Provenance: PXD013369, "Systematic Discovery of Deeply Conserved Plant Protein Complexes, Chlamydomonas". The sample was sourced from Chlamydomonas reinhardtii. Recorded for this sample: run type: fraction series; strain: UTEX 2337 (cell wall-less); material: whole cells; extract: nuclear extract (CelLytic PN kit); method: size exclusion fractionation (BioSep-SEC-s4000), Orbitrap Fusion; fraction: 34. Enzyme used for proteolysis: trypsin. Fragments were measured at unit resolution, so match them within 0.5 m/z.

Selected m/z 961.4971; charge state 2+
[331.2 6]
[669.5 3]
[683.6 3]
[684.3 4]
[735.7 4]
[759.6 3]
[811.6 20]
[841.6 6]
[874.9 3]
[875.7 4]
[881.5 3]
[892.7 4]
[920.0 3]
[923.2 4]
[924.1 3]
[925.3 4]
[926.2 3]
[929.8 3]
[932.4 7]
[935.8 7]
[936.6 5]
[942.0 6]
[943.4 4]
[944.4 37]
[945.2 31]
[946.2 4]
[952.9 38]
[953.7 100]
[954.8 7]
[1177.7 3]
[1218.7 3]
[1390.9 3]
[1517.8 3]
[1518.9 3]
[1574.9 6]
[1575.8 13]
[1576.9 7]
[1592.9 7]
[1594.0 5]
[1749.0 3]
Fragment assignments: 331.2 y2+ | 669.5 b6-NH3+ | 881.5 b8-NH3+ | 952.9 precursor-H2O++ | 953.7 y8+ | 954.8 y8+ iso1 | 1218.7 y11-H2O+ | 1574.9 b15-NH3+
Possible sequences:
- QLHHAVVLAYGAESDRR	0.60
Neutral mass: 1920.980 Da